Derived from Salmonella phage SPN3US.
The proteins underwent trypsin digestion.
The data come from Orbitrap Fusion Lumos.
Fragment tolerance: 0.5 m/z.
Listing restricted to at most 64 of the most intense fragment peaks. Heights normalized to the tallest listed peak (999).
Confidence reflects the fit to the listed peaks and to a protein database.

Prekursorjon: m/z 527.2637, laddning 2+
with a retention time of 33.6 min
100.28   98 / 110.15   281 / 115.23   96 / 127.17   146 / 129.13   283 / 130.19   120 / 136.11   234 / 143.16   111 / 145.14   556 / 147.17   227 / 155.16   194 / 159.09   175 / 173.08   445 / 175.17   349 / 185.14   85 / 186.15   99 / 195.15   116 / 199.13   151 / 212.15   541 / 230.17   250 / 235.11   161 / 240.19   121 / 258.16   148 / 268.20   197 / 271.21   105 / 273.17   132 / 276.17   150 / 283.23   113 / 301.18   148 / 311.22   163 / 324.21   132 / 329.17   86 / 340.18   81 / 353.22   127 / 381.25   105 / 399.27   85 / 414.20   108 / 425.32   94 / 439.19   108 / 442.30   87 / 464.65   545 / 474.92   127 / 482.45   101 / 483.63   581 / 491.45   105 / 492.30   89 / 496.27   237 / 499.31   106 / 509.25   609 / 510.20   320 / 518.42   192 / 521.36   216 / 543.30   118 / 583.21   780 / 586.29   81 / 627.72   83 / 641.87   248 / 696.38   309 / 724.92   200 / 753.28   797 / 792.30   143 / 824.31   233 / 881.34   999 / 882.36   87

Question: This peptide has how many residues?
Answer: Number of residues: 11.

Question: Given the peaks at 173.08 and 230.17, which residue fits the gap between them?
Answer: Subtraction gives 57.09, which matches the residue mass of glycine (G) (57.02).

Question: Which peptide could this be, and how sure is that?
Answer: {"ATGAGISGYEK": "99%"}

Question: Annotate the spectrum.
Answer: y1 = 147.17, y2 = 276.17, y3 = 439.19, y4 = 496.27, y5 = 583.21, y6 = 696.38, y7 = 753.28, y8 = 824.31, y9 = 881.34, b2 = 173.08, b3 = 230.17, b4 = 301.18, y1-H2O = 129.13, y2-H2O = 258.16, b2-H2O = 155.16, b3-H2O = 212.15, b5-H2O = 340.18, a2 = 145.14, a4 = 273.17, prec-H2O 2+ = 518.42, immonium Y = 136.11, y9 iso1 = 882.36

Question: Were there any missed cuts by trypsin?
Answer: Zero.

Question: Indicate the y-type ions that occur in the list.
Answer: y1, y2, y3, y4, y5, y6, y7, y8 and y9.

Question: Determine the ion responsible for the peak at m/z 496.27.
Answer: At m/z 496.27 the ion is y4, which denotes the last 4 residues (GYEK), charge 1+.